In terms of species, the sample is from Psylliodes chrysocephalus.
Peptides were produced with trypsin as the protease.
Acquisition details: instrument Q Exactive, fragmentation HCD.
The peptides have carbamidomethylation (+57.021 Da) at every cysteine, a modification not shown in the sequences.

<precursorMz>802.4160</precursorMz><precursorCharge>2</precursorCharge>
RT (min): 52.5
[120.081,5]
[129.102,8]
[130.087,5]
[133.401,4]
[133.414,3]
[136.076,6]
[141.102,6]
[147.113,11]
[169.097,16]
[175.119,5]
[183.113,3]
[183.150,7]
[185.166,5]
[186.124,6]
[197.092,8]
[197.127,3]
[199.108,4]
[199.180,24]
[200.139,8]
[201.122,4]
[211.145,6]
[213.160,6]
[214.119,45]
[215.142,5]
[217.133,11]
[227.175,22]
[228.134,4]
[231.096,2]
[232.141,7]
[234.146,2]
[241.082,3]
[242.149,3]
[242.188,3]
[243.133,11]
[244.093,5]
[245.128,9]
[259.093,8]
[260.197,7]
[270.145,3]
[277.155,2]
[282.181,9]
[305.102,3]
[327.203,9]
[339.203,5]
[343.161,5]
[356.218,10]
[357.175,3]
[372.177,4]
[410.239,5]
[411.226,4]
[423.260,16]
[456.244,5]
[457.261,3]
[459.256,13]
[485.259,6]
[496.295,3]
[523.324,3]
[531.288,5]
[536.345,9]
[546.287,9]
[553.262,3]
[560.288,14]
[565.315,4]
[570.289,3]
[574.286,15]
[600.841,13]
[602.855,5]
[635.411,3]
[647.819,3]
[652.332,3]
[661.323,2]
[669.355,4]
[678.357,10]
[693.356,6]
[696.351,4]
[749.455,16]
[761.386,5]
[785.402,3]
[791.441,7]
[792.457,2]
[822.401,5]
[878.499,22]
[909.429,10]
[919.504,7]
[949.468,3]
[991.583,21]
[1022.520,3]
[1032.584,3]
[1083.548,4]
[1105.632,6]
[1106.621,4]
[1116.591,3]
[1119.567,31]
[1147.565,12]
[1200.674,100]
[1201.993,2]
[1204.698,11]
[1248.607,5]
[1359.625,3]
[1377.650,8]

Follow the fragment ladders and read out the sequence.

The precursor is at m/z 802.4160, its charge is 2+, and its neutral mass is 1602.817 Da.

The y series is read from the C-terminus and starts from water plus a proton (19.018):
y1 147.113: +128.095 = K
y2 234.146: +87.033 = S
y4 459.256: +225.110 = maybe P + Q; order not shown
y5 546.287: +87.031 = S
y6 693.356: +147.069 = F
y7 822.401: +129.045 = E
y8 909.429: +87.028 = S
y9 1022.520: +113.091 = L/I
y10 1119.567: +97.047 = P
y11 1248.607: +129.040 = E
y12 1377.650: +129.043 = E
Beyond the last y ion, up to the whole peptide (MH+): 226.17 = perhaps L/I + L/I

b ions read from the N-terminal end; the starting point is a proton (1.007):
b2 227.175: +226.168 = perhaps L/I + L/I
b3 356.218: +129.043 = E
b4 485.259: +129.041 = E

What the steps support is [226.168 Da]EEPLSEFS[225.110 Da]SK; they leave the rest open. Read L as L or I.

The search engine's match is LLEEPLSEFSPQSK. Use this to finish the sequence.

The gap of 226.168 is LL, calculated 226.168.
The gap of 225.110 is PQ, calculated 225.111.
Calculated mass 1602.814 Da; observed 1602.817 Da.

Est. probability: 0.99
Interpreted peaks: 147.113 y(1) +K; 234.146 y(2) +S; 459.256 y(4) +PQ; 546.287 y(5) +S; 693.356 y(6) +F; 822.401 y(7) +E; 909.429 y(8) +S; 1022.520 y(9) +L; 1119.567 y(10) +P; 560.288 y(10)++; 1248.607 y(11) +E; 1377.650 y(12) +E; 227.175 b(2) +LL; 356.218 b(3) +E; 485.259 b(4) +E; 129.102 y(1)-H2O; 130.087 y(1)-NH3; 199.180 a(2); 372.177 int(LEE); 574.286 int(PLSEF); 661.323 int(PLSEFS); 120.081 Imm-F